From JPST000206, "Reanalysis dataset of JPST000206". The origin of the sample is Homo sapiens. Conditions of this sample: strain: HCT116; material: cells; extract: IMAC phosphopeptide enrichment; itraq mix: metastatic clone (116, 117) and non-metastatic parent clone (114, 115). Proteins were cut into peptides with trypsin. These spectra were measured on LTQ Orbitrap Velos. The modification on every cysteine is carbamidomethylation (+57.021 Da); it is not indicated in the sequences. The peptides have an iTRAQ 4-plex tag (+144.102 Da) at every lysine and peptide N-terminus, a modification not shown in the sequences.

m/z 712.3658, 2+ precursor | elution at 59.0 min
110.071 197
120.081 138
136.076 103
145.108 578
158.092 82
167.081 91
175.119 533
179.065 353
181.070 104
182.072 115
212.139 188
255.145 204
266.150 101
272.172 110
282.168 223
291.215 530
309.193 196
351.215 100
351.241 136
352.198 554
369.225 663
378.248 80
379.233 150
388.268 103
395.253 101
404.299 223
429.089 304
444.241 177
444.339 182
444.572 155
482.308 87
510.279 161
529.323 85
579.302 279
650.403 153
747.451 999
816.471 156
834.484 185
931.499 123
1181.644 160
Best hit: HLDS(ph)PPAIPPR - 0.99
Modifications: phosphorylation on S4
Monoisotopic mass: 1422.7143 Da
Explained intensity: 61%
Protein match: Son of sevenless homolog 1 (SOS1, Q07889)
Organism: Homo sapiens
Precursor neutral mass: 1422.717 Da
Assignments:
747.451  y7
369.225  y3
145.108  intact tag
352.198  y3-NH3
175.119  y1
579.302  b4-H3PO4
282.168  b1
255.145  y2-NH3
110.071  imm H
510.279  b3
816.471  y8-H3PO4
650.403  y6
379.233  PPAI internal
931.499  y9-H3PO4
272.172  y2
266.150  PPA internal
395.253  b2
351.215  y3-H2O
482.308  y4
158.092  y1-NH3